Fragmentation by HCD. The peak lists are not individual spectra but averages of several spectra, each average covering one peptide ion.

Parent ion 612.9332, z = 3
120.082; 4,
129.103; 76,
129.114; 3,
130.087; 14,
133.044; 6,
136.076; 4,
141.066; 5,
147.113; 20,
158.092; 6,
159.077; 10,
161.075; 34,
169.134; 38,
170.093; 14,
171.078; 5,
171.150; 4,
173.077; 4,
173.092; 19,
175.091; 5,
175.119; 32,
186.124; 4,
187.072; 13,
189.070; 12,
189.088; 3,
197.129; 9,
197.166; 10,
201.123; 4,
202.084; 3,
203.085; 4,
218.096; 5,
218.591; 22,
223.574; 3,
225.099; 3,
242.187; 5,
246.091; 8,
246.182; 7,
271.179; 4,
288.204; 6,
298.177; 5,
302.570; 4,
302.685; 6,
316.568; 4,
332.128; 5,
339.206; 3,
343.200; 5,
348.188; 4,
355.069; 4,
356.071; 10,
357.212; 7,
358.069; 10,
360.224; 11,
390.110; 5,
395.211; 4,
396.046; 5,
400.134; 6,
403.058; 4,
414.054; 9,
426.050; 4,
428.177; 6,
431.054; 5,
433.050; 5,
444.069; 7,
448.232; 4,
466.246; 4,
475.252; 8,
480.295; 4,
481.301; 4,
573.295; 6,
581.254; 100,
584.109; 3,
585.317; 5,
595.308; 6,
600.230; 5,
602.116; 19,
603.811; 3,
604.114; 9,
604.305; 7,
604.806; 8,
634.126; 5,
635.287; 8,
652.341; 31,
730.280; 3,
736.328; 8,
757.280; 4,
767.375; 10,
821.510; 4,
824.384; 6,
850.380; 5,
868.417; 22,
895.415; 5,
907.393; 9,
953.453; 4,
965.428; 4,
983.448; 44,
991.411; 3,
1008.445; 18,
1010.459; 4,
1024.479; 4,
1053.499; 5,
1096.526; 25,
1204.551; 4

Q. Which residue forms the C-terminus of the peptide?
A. Lysine (K)

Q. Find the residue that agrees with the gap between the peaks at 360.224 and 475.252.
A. The step is 115.028; aspartate (D) has residue mass 115.027 and matches it.

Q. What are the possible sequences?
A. GMGES[+57.0215]NPVTGNTC[+57.0215]DNVK
Certainty: secure, 99%
Alternatives: none found

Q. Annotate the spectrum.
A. y1 = 147.113 | y2 = 246.182 | y3 = 360.224 | y4 = 475.252 | y5 = 635.287 | y6 = 736.328 | y7 = 850.380 | y8 = 907.393 | y9 = 1008.445 | y11 = 1204.551 | b2 = 189.070 | b3 = 246.091 | b7 = 730.280 | y1-H2O = 129.103 | y1-NH3 = 130.087 | y3-NH3 = 343.200 | y9-NH3 = 991.411 | a2 = 161.075 | a3 = 218.096 | imm C(cam) = 133.044

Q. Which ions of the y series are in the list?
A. y1, y2, y3, y4, y5, y6, y7, y8, y9 and y11.

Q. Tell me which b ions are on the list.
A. b2, b3 and b7.

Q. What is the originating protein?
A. Outer membrane protein A (ompA, P0A910), residues 299 to 315.

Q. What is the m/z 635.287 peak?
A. It is y5 at m/z 635.287: the last 5 residues (CDNVK), charge 1+.